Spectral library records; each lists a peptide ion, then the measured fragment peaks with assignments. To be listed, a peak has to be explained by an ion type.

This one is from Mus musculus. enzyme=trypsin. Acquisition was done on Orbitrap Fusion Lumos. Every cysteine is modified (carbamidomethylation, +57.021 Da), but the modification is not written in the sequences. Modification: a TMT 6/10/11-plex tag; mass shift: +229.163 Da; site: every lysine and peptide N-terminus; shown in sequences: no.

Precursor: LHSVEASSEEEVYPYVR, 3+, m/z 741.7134
> 136.076 [48] Imm-Y
> 158.093 [26] y1-NH3
> 175.119 [81] y1
> 230.171 [100] tag ion
> 240.661 [25] b2++
> 275.171 [17] b3-H2O++
> 284.177 [56] b3++
> 333.711 [16] b4++
> 343.255 [33] b1
> 360.193 [17] VYP internal
> 398.232 [32] b5++
> 433.751 [33] b6++
> 480.314 [40] b2
> 517.278 [29] y4-NH3
> 534.304 [38] y4
> 567.346 [39] b3
> 697.367 [32] y5
> 795.458 [24] b5
> 796.437 [19] y6
> 925.478 [23] y7
Estimated confidence: 99%

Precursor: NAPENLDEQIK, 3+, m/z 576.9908
> 200.140 [4] NL-CO internal
> 217.082 [7] DE-CO internal
> 227.103 [6] PE internal
> 228.135 [6] NL internal
> 229.119 [4] LD internal
> 230.170 [31] tag ion
> 245.077 [8] DE internal
> 341.146 [7] PEN internal
> 344.214 [27] b1
> 376.276 [100] y1
> 387.256 [19] a2
> 415.251 [76] b2
> 489.360 [58] y2
> 600.392 [14] y3-NH3
> 613.351 [15] a4
> 617.419 [19] y3
> 641.346 [35] b4
> 727.395 [9] a5
> 728.451 [5] y4-H2O
> 737.377 [4] b5-H2O
> 738.364 [5] b5-NH3
> 746.461 [9] y4
> 755.389 [59] b5
> 840.479 [4] a6
> 861.488 [9] y5
> 868.473 [7] b6
> 966.474 [4] b7-NH3
> 983.499 [15] b7
> 1112.545 [5] b8
Estimated confidence: 99%

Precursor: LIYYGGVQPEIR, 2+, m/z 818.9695
> 136.076 [11] Imm-Y
> 158.093 [7] y1-NH3
> 175.119 [25] y1
> 199.108 [4] PE-CO internal
> 214.119 [3] GGV internal
> 227.103 [12] PE internal
> 230.171 [100] tag ion
> 271.177 [7] y2-NH3
> 288.203 [26] y2
> 315.260 [29] a1
> 340.187 [4] PEI internal
> 343.255 [44] b1
> 377.182 [4] YGGV internal
> 428.344 [5] a2
> 441.177 [2] YYGG internal
> 456.339 [24] b2
> 497.272 [13] y4-NH3
> 514.299 [8] y4
> 591.406 [2] a3
> 619.402 [14] b3
> 625.333 [4] y5-NH3
> 754.470 [2] a4
> 782.465 [6] b4
> 839.486 [6] b5
> 855.467 [10] y8
> 896.507 [16] b6
> 967.580 [4] a7
> 995.573 [6] b7
> 1018.530 [8] y9
> 1123.634 [4] b8
> 1181.592 [16] y10
> 1294.676 [10] y11
Estimated confidence: 99%